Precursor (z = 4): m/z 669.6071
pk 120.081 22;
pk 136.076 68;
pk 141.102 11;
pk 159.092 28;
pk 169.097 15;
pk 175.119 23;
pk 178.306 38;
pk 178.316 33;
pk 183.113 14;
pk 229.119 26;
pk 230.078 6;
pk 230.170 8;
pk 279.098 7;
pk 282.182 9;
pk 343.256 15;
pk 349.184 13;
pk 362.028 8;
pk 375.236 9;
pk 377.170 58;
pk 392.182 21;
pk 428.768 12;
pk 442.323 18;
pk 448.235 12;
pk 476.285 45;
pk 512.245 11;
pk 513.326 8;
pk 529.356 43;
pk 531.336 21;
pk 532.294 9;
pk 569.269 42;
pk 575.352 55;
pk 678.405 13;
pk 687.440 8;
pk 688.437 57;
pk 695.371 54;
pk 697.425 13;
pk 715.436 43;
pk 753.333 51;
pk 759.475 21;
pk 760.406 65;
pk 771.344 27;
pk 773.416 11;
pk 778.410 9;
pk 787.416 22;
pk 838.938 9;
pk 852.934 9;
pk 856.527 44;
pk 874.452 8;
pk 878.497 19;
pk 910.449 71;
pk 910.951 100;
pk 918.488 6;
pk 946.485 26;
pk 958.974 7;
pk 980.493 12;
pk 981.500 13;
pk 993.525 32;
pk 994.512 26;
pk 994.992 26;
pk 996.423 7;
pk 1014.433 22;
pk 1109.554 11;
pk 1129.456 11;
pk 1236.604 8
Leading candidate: [TMT6plex]-ITSFQGTGRPDPSMDPALVTSLR [99%]
Mods: a TMT 6/10/11-plex tag on the N-terminus
Chemical formula: C113[13C]4H192N31[15N]O37S
Calculated monoisotopic mass: 2674.3951 Da
Bonds covered: 13 of 22
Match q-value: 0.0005
Taxon: Arabidopsis thaliana
Order not shown by the fragments: T2-S3, Q5-D11, P12-S13, S21-L22
Ions assigned: 175.119 -> y1, 375.236 -> y3, 476.285 -> y4, 575.352 -> y5, 688.437 -> y6, 759.475 -> y7, 856.527 -> y8, 428.768 -> y8 2+, 343.256 -> b1, 531.336 -> b3, 678.405 -> b4, 695.371 -> b11 2+, 787.416 -> b13 2+, 852.934 -> b14 2+, 910.449 -> b15 2+, 958.974 -> b16 2+, 513.326 -> b3-H2O, 778.410 -> b13-H2O 2+, 282.182 -> internal PAL, 120.081 -> F immonium, 230.170 -> whole tag, 910.951 -> b15 2+ isotope

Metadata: Sample: Arabidopsis thaliana. Sample details: strain: Col-4; material: seedlings; genotype: wild type; medium: half-strength Murashige and Skoog, 1% sucrose, agar; fraction: 5. Digestion: trypsin. Tandem mass spectra were obtained on Orbitrap Fusion Lumos by means of HCD fragmentation.